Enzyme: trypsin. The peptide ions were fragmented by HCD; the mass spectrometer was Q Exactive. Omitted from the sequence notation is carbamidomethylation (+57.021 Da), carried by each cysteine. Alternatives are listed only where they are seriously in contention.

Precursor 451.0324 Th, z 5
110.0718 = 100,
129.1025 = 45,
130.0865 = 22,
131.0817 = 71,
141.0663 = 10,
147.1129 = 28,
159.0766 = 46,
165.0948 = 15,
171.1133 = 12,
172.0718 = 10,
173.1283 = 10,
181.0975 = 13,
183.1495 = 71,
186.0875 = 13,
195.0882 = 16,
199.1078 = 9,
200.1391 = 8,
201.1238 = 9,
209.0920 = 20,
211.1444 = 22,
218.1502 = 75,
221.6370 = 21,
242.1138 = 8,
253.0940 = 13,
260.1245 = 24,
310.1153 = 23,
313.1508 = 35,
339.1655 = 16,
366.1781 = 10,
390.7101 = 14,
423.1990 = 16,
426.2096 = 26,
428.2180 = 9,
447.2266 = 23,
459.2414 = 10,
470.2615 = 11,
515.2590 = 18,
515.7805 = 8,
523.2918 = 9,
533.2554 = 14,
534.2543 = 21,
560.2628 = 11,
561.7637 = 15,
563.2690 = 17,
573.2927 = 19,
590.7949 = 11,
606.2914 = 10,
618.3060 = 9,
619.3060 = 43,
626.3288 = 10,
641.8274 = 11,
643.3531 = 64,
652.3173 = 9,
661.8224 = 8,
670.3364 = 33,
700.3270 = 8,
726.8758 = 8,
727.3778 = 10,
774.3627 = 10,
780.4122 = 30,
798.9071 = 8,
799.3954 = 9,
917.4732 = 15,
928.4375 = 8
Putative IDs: {"SATPIANGSLGHDIHHPRGDAK": "near certain"}
Precursor error: +0.1 ppm | Bond coverage: 14 of 21 | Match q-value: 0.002 | Cleavage: one end was not made by the enzyme | Order not shown by the fragments: S1-A2, P4-I5, A6-N7, G8-S9, P17-D20
Fragment assignments: 110.0718 (imm. H) | 129.1025 (y1-H2O) | 130.0865 (y1-NH3) | 131.0817 (a2) | 141.0663 (b2-H2O) | 147.1129 (y1) | 159.0766 (b2) | 171.1133 (internal-LG) | 172.0718 (internal-NG) | 181.0975 (internal-TP-H2O) | 183.1495 (internal-PI-CO) | 186.0875 (internal-AN) | 195.0882 (internal-GH) | 199.1078 (internal-TP) | 200.1391 (y2-H2O) | 201.1238 (y2-NH3) | 211.1444 (internal-PI) | 218.1502 (y2) | 242.1138 (b3-H2O) | 253.0940 (internal-HD) | 260.1245 (b3) | 310.1153 (internal-GHD) | 339.1655 (b4-H2O) | 366.1781 (internal-HDI) | 390.7101 (y7²⁺) | 423.1990 (internal-LGHD) | 426.2096 (internal-PRGD) | 428.2180 (y11³⁺) | 447.2266 (y12³⁺) | 459.2414 (y8²⁺) | 470.2615 (b5) | 515.7805 (y9²⁺) | 523.2918 (b6-H2O) | 573.2927 (y10²⁺) | 626.3288 (y6-NH3) | 641.8274 (y11²⁺) | 643.3531 (y6) | 661.8224 (y12-NH3²⁺) | 670.3364 (y12²⁺) | 726.8758 (y13²⁺) | 727.3778 (y13²⁺+i) | 780.4122 (y7) | 798.9071 (y15²⁺) | 799.3954 (b9) | 917.4732 (y8)